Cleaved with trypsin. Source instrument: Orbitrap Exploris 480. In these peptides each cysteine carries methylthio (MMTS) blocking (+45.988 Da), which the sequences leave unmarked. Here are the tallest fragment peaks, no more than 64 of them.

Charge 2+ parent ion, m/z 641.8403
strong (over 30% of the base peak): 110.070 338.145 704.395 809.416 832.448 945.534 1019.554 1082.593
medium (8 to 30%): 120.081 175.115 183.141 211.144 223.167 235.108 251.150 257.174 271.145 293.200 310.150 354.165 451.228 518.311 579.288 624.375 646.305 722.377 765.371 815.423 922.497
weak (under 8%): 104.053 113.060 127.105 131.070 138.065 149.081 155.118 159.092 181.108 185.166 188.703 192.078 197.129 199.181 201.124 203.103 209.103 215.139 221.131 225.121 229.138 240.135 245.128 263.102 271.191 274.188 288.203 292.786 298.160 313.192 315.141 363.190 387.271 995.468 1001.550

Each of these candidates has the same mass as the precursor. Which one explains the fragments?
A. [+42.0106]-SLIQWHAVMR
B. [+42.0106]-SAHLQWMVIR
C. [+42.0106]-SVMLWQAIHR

Best fit: B
Number of matched b and y ions: 0 for A, 12 for B and 0 for C.

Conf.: confident, 99%
Peak assignments: imm(M) at 104.053, imm(H) at 110.070, imm(W) at 159.092, int AH-CO at 181.108, int AH at 209.103, int HL at 251.150, y2 at 288.203, a3 at 310.150, b3 at 338.145, y3 at 387.271, b4 at 451.228, y4 at 518.311, b5 at 579.288, y5 at 704.395, b6 at 765.371, y6-NH3 at 815.423, y6 at 832.448, y7 at 945.534, b8 at 995.468, y8 at 1082.593